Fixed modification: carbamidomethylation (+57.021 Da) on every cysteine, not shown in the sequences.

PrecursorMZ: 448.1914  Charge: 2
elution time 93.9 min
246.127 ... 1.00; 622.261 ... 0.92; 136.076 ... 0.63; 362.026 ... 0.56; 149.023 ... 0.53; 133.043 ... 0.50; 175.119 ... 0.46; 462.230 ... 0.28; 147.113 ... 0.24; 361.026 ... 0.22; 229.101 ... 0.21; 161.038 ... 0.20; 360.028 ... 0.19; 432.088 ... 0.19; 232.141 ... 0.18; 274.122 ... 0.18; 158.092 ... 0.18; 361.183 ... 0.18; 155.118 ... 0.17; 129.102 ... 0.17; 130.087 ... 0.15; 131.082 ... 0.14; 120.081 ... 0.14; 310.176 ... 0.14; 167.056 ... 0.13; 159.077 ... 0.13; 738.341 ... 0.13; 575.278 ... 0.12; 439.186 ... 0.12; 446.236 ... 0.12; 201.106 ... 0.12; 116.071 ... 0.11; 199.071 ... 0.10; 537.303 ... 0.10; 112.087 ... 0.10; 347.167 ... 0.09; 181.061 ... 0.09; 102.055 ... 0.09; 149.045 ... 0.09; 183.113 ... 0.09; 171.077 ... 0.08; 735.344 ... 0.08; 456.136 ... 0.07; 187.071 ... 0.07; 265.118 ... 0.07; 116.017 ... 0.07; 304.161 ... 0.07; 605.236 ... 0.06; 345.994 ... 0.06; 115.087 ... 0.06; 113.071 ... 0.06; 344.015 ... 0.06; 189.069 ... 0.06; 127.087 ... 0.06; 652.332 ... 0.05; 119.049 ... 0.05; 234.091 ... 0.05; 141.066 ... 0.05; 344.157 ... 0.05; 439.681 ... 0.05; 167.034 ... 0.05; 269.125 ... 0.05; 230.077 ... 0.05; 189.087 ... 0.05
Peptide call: CLCTGER
ID confidence: high
Next best: none
PTMs: only the fixed ones
Error: -0.6 ppm
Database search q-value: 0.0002
Neutral mass: 894.368 Da
Stretches of unproven order: none
Annotated peaks:
175.119: y1
304.161: y2
361.183: y3
462.230: y4
622.261: y5
735.344: y6
274.122: b2
158.092: y1-NH3
344.157: y3-NH3
605.236: y5-NH3
133.043: a1
246.127: a2
439.186: prec-H2O++
439.681: prec-NH3++
102.055: immonium E
112.087: immonium R-NH3

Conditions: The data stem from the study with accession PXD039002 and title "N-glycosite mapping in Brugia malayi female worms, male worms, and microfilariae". Organism(s): Brugia malayi. The sample: material: whole worms; time: adult male; treatment: PNGase F deglycosylation in 18O water; extract: total tryptic peptides (no enrichment). Proteolytic enzyme: trypsin. Measured on Q Exactive.